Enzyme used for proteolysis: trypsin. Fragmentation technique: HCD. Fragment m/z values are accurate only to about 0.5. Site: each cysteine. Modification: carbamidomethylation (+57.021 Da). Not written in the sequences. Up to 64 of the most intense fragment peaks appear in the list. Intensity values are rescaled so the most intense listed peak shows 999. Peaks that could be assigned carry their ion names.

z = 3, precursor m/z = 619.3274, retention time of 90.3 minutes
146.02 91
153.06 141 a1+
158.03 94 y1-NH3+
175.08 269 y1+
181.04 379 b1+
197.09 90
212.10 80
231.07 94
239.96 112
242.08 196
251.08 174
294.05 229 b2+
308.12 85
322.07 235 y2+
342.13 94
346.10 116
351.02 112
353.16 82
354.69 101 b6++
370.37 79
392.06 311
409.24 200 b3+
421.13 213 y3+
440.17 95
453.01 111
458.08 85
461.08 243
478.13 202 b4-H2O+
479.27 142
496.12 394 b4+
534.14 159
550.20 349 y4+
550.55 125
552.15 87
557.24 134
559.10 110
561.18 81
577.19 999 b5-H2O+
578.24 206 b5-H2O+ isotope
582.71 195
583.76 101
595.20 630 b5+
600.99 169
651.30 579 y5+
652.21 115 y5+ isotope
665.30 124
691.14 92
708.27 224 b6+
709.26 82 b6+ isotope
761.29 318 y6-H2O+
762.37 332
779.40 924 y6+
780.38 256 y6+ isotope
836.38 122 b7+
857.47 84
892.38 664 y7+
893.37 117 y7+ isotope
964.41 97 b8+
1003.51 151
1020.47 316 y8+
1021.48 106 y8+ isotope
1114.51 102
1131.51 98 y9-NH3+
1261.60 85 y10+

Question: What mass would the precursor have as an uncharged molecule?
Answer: Neutral mass = 3 × (m/z − 1.00728) = 1854.960 Da.

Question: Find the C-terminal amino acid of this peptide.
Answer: R = arginine.

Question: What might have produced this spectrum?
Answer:
#1 (carb)-HLDSVLQQLQTEVFR (confidence 0.90)

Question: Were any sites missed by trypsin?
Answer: Zero.

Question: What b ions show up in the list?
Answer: b1, b2, b3, b4, b5, b6, b7 and b8.

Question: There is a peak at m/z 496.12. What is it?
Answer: Identity of m/z 496.12: b4+ - the first 4 residues (HLDS), charge 1+.